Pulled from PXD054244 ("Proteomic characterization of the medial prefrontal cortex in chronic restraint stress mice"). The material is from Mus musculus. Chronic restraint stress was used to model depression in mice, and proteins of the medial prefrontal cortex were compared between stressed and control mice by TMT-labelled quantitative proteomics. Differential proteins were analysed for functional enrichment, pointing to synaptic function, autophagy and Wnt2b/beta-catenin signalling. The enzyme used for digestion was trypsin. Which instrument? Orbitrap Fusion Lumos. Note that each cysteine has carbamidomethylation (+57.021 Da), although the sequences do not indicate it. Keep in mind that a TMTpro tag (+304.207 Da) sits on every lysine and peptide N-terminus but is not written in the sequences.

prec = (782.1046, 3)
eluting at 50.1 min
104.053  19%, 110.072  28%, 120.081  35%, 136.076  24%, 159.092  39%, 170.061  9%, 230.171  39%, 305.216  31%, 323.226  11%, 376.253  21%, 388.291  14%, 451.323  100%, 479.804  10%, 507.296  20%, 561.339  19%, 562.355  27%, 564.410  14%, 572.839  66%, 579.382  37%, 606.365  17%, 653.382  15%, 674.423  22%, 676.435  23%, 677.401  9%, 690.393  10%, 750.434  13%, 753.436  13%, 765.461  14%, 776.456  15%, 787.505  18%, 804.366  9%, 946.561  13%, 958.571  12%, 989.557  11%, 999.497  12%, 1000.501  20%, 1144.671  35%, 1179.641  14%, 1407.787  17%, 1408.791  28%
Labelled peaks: 120.081 -> imm F | 159.092 -> imm W | 305.216 -> tag ion | 451.323 -> y1 | 479.804 -> b6²⁺ | 562.355 -> y2-NH3 | 572.839 -> b8²⁺ | 579.382 -> y2 | 765.461 -> y3 | 1144.671 -> b8
Match: RLEALAADFSSNWQK
Confidence in the match: 0.90
Other candidates: none
Precursor error: +3.7 ppm; Explained intensity: 44%; Bond coverage: 5 of 14; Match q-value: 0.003; Measured neutral mass: 2343.292 Da; Residues whose order the peaks leave open: R1-A6, A7-D8, F9-N12
Likely interfering peptide: QQLLGGYDMLMNPQK (3+, m/z 782.09): 561.339 -> b2 | 674.423 -> b3 | 676.435 -> y3 | 787.505 -> b4 | 1179.641 -> b8